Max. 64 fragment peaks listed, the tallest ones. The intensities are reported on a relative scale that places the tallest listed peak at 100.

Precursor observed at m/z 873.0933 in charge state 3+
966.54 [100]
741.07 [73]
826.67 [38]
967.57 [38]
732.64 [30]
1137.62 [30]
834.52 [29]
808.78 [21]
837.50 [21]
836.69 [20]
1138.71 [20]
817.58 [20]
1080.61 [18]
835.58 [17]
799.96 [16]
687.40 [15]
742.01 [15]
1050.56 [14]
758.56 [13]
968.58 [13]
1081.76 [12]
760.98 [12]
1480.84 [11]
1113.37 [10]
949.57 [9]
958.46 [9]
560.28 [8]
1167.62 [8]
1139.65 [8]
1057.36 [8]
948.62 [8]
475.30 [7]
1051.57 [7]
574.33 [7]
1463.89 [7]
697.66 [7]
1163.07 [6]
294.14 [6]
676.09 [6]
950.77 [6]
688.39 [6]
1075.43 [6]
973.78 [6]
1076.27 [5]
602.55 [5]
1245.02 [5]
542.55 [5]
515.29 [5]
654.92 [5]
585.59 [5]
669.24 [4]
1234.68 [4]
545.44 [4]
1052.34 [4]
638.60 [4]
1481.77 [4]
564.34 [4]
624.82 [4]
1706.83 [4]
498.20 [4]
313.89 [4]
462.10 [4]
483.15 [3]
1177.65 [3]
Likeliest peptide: KSSGDVLFDTSPDTSNPDTFLVFK
Probability correct: 99%
Precursor mass error: -0.6 ppm; Share of listed intensity explained: 63%; Measured neutral mass: 2616.258 Da; Residues whose order the peaks leave open: S2-D5, D9-T10, D13-T14, P17-L21, F23-K24
Peak labels:
966.54 [100] = y8
741.07 [73] = y13²⁺
826.67 [38] = b16²⁺
967.57 [38] = y8+i
732.64 [30] = ?
1137.62 [30] = b11
834.52 [29] = b8
808.78 [21] = ?
837.50 [21] = ?
836.69 [20] = ?
1138.71 [20] = b11+i
817.58 [20] = b16-H2O²⁺
1080.61 [18] = y9
835.58 [17] = b8+i
799.96 [16] = ?
687.40 [15] = b7
742.01 [15] = ?
1050.56 [14] = b10
758.56 [13] = ?
968.58 [13] = ?
1081.76 [12] = y9+i
760.98 [12] = ?
1480.84 [11] = y13
1113.37 [10] = b21²⁺
949.57 [9] = b9 or y8-NH3
958.46 [9] = ?
560.28 [8] = b11-H2O²⁺
1167.62 [8] = y10
1139.65 [8] = ?
1057.36 [8] = ?
948.62 [8] = y8-H2O
475.30 [7] = b5
1051.57 [7] = b10+i
574.33 [7] = b6
1463.89 [7] = ?
697.66 [7] = ?
1163.07 [6] = ?
294.14 [6] = y2
676.09 [6] = ?
950.77 [6] = ?
688.39 [6] = b7+i
1075.43 [6] = ?
973.78 [6] = ?
1076.27 [5] = ?
602.55 [5] = ?
1245.02 [5] = y23²⁺
542.55 [5] = ?
515.29 [5] = ?
654.92 [5] = ?
585.59 [5] = ?
669.24 [4] = ?
1234.68 [4] = b12
545.44 [4] = ?
1052.34 [4] = ?
638.60 [4] = ?
1481.77 [4] = y13+i
564.34 [4] = ?
624.82 [4] = ?
1706.83 [4] = ?
498.20 [4] = ?
313.89 [4] = ?
462.10 [4] = ?
483.15 [3] = ?
1177.65 [3] = ?

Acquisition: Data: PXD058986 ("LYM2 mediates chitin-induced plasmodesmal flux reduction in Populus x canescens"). The analysed material came from Populus tremula x Populus alba. The sample: strain: INRA 717-1B4; material: leaf; extract: chitin bead affinity pull-down, SDS-PAGE gel slice in-gel tryptic digest. Protease for the digest: trypsin. The measurements were made on LTQ Orbitrap Velos. The fragment scans are low resolution (about ±0.5 m/z).